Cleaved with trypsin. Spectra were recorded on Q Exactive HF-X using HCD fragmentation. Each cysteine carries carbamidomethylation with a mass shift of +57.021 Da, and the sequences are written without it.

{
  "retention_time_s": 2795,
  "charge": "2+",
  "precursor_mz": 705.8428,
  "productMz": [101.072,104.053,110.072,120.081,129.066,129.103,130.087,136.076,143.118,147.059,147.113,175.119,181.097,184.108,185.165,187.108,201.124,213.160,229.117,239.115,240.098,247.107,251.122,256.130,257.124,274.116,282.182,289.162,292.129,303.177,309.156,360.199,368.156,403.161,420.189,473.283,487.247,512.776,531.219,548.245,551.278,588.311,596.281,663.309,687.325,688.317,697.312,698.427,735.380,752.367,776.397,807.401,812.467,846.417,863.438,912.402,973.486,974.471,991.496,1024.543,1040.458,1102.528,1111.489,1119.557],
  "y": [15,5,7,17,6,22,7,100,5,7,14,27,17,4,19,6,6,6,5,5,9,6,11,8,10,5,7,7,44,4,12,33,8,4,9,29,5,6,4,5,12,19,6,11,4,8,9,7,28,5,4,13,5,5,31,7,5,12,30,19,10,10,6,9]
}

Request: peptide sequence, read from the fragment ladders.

Given a precursor m/z of 705.8428 and a charge of 2+, the neutral mass equals 1409.671 Da.

Series: y; read from: C-terminus; start: water plus a proton (19.018):
y1 175.119: +156.101 = R
y2 303.177: +128.058 = Q
y3 360.199: +57.022 = G
y4 473.283: +113.084 = L/I
y5 588.311: +115.028 = D
y6 735.380: +147.069 = F
y7 863.438: +128.058 = Q
y8 991.496: +128.058 = Q
y9 1119.557: +128.061 = Q
Gap from the last y ion to MH+: 291.12 = maybe Q + Y; order not shown

b series from the N-terminal end, starting value H+ (1.007):
b(n) 129.066: +128.059 = maybe Q, or A + G; order not shown
b(n) 292.129: +163.063 = Y
b(n) 420.189: +128.060 = Q
b(n) 548.245: +128.056 = Q

Together the steps give [128.059]YQQQFDLGQR, with each open stretch written as its mass. L stands for leucine or isoleucine, which have the same mass.

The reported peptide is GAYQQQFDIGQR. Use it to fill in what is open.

GA accounts for the 128.059 gap (calc. 128.059).
The whole peptide comes to 1409.669 Da, against 1409.671 measured.

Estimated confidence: confident, 99%
Annotated peaks: a2 101.072; Imm-F 120.081; b2 129.066; Imm-Y 136.076; y1 175.119; int. DI-CO 201.124; int. DI 229.117; int. QQ 257.124; b3-H2O 274.116; b3 292.129; y2 303.177; y3 360.199; b4-NH3 403.161; b4 420.189; y4 473.283; y8-H2O²⁺ 487.247; b5-NH3 531.219; b5 548.245; y9-H2O²⁺ 551.278; y5 588.311; y6 735.380; y7-NH3 846.417; y7 863.438; y8-H2O 973.486; y8-NH3 974.471; y8 991.496; y9-NH3 1102.528; y9 1119.557